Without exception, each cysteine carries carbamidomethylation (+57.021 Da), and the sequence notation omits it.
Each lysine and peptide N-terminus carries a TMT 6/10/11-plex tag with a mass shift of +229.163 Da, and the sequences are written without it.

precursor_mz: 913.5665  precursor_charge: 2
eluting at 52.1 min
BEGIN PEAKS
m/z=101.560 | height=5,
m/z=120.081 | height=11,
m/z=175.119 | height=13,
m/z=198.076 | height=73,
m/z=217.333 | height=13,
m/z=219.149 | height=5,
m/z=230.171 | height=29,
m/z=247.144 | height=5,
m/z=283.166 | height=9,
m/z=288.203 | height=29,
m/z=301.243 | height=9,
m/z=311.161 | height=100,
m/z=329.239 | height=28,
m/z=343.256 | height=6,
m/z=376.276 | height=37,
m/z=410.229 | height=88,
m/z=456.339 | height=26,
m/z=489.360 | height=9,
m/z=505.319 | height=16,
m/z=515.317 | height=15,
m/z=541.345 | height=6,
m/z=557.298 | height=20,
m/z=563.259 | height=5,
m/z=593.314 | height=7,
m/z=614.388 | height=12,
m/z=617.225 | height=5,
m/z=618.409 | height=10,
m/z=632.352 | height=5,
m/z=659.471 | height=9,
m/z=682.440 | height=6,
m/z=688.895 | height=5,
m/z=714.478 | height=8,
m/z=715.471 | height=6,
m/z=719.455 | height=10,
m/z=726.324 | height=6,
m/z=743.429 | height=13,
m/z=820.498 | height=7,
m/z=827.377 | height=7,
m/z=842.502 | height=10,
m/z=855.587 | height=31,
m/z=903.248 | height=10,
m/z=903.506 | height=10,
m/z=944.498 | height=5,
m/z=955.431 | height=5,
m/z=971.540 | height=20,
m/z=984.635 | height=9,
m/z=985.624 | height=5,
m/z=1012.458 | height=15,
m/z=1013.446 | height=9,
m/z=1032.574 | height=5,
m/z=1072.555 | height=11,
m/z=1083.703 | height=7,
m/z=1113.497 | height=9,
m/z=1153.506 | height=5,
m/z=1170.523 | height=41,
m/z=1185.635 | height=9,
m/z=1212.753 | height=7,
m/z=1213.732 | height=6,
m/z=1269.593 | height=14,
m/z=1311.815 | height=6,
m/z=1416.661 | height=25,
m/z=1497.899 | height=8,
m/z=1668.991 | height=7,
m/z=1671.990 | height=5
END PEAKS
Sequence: VWVEVEPVGLLK (99%)
Modified residues: only the fixed ones | Molecular formula: C82[13C]8H146N16[15N]2O21 | Calculated monoisotopic mass: 1825.1119 Da | Mass error: +3.6 ppm | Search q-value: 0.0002 | From protein: Cell surface glycoprotein MUC18 (Mcam, Q9EPF2) | Residues: 254-265 | Species: Rattus norvegicus
Interpreted peaks: 376.276 y1 | 855.587 y6 | 230.171 whole tag | 329.239 b1 | 971.540 b6 | 515.317 b2 | 743.429 b4 | 614.388 b3 | 842.502 b5 | 489.360 y2 | 659.471 y4 | 984.635 y7 | 301.243 a1 | 1497.899 y11 | 1083.703 y8 | 1212.753 y9 | 1311.815 y10

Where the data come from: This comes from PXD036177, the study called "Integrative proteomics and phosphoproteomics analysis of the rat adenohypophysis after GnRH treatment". The analysed material came from Rattus norvegicus. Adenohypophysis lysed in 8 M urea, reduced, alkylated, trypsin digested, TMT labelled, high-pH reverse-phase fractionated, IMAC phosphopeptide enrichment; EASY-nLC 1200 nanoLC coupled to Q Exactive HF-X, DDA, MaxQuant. The sample: material: adenohypophysis; multiplexed conditions: negative control and GnRH (gonadorelin) treated. The enzyme used for digestion was trypsin. Tandem mass spectra were obtained by HCD.